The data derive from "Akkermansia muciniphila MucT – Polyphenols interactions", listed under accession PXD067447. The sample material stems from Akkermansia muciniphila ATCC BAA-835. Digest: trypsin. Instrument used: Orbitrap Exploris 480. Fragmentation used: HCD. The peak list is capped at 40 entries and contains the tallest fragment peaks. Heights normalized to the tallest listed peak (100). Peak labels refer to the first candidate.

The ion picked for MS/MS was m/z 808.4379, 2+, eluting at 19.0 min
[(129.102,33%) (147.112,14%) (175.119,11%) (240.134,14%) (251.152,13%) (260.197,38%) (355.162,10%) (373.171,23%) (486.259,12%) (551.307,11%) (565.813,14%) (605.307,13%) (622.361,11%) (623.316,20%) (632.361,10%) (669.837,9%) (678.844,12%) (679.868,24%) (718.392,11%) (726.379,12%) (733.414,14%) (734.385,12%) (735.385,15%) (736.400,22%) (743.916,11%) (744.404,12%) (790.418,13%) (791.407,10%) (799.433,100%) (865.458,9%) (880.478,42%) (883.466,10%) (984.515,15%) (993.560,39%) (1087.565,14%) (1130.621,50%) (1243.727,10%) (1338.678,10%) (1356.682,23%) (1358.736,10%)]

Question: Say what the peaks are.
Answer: 147.112: y1 | 260.197: y2 | 632.361: y5 | 733.414: y6 | 880.478: y7 | 993.560: y8 | 1130.621: y9 | 565.813: y9++ | 622.361: y10++ | 1358.736: y11 | 679.868: y11++ | 743.916: y12++ | 373.171: b3 | 486.259: b4 | 623.316: b5 | 736.400: b6 | 883.466: b7 | 984.515: b8 | 1356.682: b11 | 678.844: b11++ | 735.385: b12++ | 129.102: y1-H2O | 240.134: b2-H2O | 355.162: b3-H2O | 605.307: b5-H2O | 718.392: b6-H2O | 865.458: b7-H2O | 1338.678: b11-H2O | 669.837: b11-H2O++ | 726.379: b12-H2O++ | 799.433: p-H2O++ | 251.152: int IH

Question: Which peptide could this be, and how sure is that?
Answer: {"EKDIHLFTKEDLK": "99%"}

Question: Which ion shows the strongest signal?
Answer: It is p-H2O++ at m/z 799.433: the whole peptide after loss of water.